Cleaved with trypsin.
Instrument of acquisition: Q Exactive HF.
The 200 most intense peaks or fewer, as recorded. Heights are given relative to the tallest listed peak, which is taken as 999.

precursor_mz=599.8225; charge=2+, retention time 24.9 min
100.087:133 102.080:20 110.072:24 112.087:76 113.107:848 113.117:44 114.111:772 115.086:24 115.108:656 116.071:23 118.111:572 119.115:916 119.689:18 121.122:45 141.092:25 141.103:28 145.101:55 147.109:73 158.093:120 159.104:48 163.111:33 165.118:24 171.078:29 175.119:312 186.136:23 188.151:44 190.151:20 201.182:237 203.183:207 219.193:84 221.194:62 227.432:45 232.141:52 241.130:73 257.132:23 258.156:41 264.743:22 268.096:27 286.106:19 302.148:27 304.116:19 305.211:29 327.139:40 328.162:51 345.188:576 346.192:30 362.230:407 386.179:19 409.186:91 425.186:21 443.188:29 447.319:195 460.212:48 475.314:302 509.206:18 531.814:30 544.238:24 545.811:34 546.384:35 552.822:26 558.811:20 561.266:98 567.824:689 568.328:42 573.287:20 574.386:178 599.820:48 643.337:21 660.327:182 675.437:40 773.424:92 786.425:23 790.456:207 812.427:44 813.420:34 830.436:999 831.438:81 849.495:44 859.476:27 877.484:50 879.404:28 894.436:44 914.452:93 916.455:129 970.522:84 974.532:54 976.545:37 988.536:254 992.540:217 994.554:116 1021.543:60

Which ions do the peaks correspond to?
y1 (175.119), y3 (409.186), b1 (362.230), b2 (475.314), b3 (574.386), b4 (675.437), b5 (790.456), b6 (877.484), y1-17 (158.093), y2-64 (258.156), y3-64 (345.188), y4-64 (460.212), y6-64 (660.327), b6-18 (859.476), a2 (447.319), a3 (546.384), a6 (849.495), precursor-64^2 (567.824), precursor^2 (599.820), Imm-R-17 (112.087), tag ion (305.211), tag reporter (113.107), tag reporter (113.117), tag reporter (114.111), tag reporter (115.108), tag reporter (118.111), tag reporter (119.115), tag reporter (121.122), y3-64 iso1 (346.192), precursor-64^2 iso1 (568.328)

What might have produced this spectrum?
(+304.21)-GIVTDSM(+15.99)R - confident, 99%

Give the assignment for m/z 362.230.
m/z 362.230, ion b1, the first residue (G), charge 1+.

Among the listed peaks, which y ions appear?
y1 and y3.

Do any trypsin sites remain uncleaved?
No, none.